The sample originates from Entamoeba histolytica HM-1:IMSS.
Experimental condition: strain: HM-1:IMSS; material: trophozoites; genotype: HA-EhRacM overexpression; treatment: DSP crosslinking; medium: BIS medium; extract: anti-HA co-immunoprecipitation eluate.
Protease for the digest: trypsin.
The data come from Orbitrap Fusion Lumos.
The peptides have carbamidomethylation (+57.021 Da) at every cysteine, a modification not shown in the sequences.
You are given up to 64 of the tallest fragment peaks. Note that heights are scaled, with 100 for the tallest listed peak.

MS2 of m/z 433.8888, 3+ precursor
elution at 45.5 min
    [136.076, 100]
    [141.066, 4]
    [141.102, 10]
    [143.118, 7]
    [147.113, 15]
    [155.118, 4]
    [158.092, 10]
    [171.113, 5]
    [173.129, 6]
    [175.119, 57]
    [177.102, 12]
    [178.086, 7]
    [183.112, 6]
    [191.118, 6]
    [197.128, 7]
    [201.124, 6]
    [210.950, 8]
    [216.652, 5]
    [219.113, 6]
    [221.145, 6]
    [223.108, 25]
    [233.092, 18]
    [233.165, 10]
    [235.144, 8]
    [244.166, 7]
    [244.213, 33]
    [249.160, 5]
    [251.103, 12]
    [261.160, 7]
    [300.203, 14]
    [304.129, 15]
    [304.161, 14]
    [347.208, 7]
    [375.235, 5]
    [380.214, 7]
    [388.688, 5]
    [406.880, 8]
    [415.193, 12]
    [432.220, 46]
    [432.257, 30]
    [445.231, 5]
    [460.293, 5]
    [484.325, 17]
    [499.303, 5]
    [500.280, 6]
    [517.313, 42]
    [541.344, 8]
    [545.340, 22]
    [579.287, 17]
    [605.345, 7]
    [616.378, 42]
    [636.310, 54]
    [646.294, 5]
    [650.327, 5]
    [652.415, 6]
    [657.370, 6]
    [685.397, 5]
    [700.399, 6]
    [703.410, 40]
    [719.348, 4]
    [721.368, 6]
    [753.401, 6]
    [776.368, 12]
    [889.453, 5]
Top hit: KAFLGM(ox)GFQER - 99%
Molecular formula: C58H90N16O16S
Theoretical neutral mass: 1298.6441 Da
Matched intensity: 34%
Bonds covered: 8 of 10
Source protein: NECAP PHear domain-containing protein (EHI_007350, C4M7C6)
Protein positions: 100-110
Residues the ladder does not order: K1-F3
Labelled peaks: 175.119 y1; 304.161 y2; 432.220 y3; 579.287 y4; 636.310 y5; 347.208 b3; 460.293 b4; 517.313 b5; 721.368 b7; 158.092 y1-NH3; 415.193 y3-NH3; 719.348 y6-CH4SO; 776.368 y7-CH4SO; 889.453 y8-CH4SO; 183.112 b2-NH3; 499.303 b5-H2O; 657.370 b7-CH4SO; 650.327 precursor^2+